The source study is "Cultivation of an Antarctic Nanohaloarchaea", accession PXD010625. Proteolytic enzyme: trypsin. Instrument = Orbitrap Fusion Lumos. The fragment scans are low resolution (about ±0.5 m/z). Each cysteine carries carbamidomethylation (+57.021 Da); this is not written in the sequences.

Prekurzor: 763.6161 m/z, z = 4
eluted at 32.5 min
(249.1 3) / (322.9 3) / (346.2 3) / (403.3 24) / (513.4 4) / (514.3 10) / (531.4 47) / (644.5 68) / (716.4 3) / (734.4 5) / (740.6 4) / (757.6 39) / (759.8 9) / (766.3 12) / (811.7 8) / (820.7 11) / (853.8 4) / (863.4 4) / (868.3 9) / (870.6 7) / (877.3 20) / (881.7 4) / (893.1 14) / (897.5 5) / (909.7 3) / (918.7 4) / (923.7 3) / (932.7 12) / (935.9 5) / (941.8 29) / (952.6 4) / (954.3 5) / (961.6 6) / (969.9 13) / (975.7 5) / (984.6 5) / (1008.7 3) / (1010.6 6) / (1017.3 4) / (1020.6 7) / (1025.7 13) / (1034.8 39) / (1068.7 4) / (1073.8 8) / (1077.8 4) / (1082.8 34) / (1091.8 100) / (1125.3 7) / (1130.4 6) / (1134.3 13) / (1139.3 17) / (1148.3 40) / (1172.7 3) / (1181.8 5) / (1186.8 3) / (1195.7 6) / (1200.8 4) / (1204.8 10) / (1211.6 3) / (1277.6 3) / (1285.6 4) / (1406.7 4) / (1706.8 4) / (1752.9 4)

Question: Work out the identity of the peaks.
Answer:
a2 249.1
y6²⁺ 322.9
y3 346.2
y4 403.3
y5-H2O 513.4
y5-NH3 514.3
y5 531.4
y6 644.5
b6-H2O 716.4
b6 734.4
y7-NH3 740.6
y7 757.6
b14-H2O²⁺ 811.7
b14²⁺ 820.7
b15-H2O²⁺ 868.3
y8 870.6
b15²⁺ 877.3
b7 897.5
b16-H2O²⁺ 932.7
b16²⁺ 941.8
b17²⁺ 969.9
y9 984.6
b18-H2O²⁺ 1025.7
b18²⁺ 1034.8
b19-H2O²⁺ 1082.8
b19²⁺ 1091.8
b20-H2O²⁺ 1139.3
b20²⁺ 1148.3
b21-H2O²⁺ 1195.7
b21²⁺ 1204.8
b12-H2O 1406.7
b15 1752.9

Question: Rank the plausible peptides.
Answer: EFAKEEYGGFEHTNIEGENLLIQGGNR (firm)

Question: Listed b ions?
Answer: b6, b7, b14, b15, b16, b17, b18, b19, b20 and b21.